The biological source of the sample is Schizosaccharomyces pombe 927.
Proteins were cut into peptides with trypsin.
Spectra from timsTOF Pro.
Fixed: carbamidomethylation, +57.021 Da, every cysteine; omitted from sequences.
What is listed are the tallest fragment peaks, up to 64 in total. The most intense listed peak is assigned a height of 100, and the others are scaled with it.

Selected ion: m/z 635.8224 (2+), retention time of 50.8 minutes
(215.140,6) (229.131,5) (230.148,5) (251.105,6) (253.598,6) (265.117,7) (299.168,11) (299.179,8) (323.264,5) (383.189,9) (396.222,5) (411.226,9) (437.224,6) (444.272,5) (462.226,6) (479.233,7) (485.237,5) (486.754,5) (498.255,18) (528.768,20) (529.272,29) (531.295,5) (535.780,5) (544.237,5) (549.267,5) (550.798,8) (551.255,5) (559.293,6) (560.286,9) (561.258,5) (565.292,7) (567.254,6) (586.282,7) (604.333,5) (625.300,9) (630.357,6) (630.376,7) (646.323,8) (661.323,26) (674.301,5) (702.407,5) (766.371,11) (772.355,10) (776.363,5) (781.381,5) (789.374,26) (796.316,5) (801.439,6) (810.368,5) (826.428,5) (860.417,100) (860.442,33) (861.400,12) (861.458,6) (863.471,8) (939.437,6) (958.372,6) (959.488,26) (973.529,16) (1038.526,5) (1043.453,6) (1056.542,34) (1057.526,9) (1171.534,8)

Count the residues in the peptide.
11 residues.

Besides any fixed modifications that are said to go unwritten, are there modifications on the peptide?
None to report.

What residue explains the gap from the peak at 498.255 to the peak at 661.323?
The gap equals 163.068 and corresponds to tyrosine (Y), which has a residue mass of 163.063.

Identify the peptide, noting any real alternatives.
- VDPVAQYSYTK (0.99)

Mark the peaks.
y4+ (498.255); y5+ (661.323); y6+ (789.374); y8+ (959.488); y9+ (1056.542); y9++ (528.768); y10++ (586.282); b4+ (411.226); b8+ (860.417); y2-H2O+ (230.148); y6-NH3+ (772.355); y9-H2O+ (1038.526); int(YS) (251.105); int(YT) (265.117); int(PVAQ) (396.222); int(PVAQY) (559.293); int(PVAQYS) (646.323)

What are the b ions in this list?
b4 and b8.

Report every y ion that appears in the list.
y4, y5, y6, y8, y9 and y10.